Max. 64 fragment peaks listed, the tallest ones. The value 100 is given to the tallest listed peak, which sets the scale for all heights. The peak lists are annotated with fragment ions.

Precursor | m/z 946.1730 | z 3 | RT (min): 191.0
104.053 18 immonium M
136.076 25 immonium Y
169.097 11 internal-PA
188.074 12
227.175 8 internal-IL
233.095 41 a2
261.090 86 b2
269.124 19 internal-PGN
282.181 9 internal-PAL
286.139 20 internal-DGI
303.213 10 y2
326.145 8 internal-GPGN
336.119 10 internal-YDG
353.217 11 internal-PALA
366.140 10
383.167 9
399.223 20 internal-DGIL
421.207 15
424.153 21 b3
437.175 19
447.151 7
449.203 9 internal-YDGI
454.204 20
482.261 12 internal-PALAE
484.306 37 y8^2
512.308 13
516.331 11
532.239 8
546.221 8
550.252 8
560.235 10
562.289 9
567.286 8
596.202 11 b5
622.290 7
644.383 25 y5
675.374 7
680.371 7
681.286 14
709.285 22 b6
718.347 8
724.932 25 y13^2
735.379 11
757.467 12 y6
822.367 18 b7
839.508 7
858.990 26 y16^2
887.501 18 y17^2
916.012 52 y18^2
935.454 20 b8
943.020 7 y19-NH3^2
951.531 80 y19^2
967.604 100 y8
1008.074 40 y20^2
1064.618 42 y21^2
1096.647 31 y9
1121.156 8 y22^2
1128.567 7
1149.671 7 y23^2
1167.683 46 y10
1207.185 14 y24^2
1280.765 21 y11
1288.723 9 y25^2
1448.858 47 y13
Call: MEYDGILIAGGPGNPALAEPLIQNVRK (0.99)
Mods: none
Formula: C126H206N34O38S
Precursor mass error: +0.7 ppm
Share of listed intensity explained: 82%
From protein: Carbamoyl-phosphate synthase [ammonia], mitochondrial (CPS1, P31327)
Organism: Homo sapiens
Observed mass: 2835.497 Da
Order taken from the database: M1-E2, P12-N14, P15-A16, P20-L21, Q23-V25, R26-K27

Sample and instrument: The sample comes from Homo sapiens. Recorded for this sample: method: Q Exactive, LC-MS/MS. Digest: trypsin. Fragmentation was done with HCD.